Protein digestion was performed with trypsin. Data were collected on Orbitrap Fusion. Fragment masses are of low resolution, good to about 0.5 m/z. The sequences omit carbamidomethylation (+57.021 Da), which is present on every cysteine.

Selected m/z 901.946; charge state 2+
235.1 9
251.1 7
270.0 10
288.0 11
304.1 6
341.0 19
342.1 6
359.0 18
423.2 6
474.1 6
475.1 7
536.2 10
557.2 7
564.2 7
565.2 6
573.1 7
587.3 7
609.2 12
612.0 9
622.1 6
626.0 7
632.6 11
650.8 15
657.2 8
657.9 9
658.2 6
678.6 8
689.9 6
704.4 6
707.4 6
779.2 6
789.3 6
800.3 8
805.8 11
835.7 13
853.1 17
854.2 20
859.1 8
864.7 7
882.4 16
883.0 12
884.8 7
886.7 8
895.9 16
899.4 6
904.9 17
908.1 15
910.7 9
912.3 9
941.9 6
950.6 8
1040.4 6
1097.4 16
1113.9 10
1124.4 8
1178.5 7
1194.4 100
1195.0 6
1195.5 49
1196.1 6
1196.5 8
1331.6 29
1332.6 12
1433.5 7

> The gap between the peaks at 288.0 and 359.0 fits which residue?
A residue mass of 71.0, that of alanine (A), matches the observed gap of 71.0.

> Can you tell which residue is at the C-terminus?
R (arginine).

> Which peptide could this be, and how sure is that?
1. DATAIHPGYGFLAENAR (very strong)

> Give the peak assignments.
* 1040.4 = y(9)+
* 1097.4 = y(10)+
* 1194.4 = y(11)+
* 1331.6 = y(12)+
* 288.0 = b(3)+
* 359.0 = b(4)+
* 609.2 = b(6)+
* 779.2 = b(15)++
* 270.0 = b(3)-H2O+
* 341.0 = b(4)-H2O+
* 1332.6 = y(12)+ 13C